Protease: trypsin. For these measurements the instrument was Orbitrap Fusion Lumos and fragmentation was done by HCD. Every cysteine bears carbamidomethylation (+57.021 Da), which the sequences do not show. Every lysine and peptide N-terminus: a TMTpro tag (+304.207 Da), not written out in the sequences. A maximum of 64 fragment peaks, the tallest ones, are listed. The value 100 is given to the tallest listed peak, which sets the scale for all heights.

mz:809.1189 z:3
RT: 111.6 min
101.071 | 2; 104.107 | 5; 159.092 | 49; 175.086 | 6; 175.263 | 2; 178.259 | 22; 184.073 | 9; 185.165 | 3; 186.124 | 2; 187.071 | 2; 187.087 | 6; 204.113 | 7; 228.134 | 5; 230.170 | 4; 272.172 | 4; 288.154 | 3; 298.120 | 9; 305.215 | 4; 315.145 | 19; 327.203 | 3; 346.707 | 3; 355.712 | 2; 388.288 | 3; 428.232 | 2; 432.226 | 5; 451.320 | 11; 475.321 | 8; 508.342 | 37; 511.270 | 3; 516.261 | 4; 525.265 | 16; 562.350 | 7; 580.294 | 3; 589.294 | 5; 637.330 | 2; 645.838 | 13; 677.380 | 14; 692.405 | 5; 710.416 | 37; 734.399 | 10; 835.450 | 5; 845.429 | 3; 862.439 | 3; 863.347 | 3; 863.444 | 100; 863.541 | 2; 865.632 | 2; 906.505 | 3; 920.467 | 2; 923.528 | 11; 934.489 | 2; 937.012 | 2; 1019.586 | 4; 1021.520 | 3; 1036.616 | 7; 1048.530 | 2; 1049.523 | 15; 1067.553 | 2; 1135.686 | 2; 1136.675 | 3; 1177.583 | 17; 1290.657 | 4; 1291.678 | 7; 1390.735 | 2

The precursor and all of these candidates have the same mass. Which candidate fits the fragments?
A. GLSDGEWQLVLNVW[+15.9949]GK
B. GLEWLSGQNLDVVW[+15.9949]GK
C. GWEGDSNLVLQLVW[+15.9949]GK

Option A.

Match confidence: 0.90
Interpreted peaks: 451.32 y1 +K, 508.34 y2 +G, 710.42 y3 +W[+15.9949], 355.71 y3²⁺, 923.53 y5 +NV, 1036.62 y6 +L, 1135.69 y7 +V, 475.32 b2 +GL, 562.35 b3 +S, 677.38 b4 +D, 734.40 b5 +G, 863.44 b6 +E, 1049.52 b7 +W, 1177.58 b8 +Q, 1290.66 b9 +L, 692.41 y3-H2O, 906.51 y5-NH3, 1019.59 y6-NH3, 845.43 b6-H2O, 835.45 a6, 187.07 int(GE), 228.13 int(LN), 315.15 int(WQ), 327.20 int(VLN), 428.23 int(WQL), 101.07 imm(Q), 159.09 imm(W), 305.22 tag ion